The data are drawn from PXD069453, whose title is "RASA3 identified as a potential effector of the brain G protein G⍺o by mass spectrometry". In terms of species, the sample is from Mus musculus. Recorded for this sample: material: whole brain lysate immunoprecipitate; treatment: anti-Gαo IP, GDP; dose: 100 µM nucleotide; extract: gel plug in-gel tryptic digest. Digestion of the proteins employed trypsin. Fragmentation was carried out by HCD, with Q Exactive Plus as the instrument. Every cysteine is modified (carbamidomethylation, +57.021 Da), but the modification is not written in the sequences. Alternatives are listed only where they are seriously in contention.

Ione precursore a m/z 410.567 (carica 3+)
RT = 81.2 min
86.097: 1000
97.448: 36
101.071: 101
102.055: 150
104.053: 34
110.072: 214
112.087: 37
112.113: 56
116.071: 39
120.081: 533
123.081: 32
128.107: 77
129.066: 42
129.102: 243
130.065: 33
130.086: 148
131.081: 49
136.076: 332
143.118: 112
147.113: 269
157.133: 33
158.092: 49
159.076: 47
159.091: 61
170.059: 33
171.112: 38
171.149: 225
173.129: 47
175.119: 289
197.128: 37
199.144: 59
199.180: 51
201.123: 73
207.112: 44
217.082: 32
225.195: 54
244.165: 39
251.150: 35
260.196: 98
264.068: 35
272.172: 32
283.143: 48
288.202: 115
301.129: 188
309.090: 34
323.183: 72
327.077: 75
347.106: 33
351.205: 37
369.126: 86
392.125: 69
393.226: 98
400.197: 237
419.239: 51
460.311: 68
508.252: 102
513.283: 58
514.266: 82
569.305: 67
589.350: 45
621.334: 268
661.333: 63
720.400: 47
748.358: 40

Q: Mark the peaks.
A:
- y1 +K, 147.11
- y2 +I, 260.20
- y4 +SL, 460.31
- y5 +E, 589.35
- b2 +YH, 301.13
- b3 +V, 400.20
- b4 +L, 513.28
- y1-H2O, 129.10
- y1-NH3, 130.09
- imm. L/I, 86.10
- imm. Q, 101.07
- imm. E, 102.06
- imm. H, 110.07
- imm. Y, 136.08

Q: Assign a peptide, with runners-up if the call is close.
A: YHVLQESLIK (prob. 0.99)

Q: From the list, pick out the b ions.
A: b2, b3 and b4.

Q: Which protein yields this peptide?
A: Myotubularin-related protein 9 (Mtmr9, Q9Z2D0), residues 271 to 280.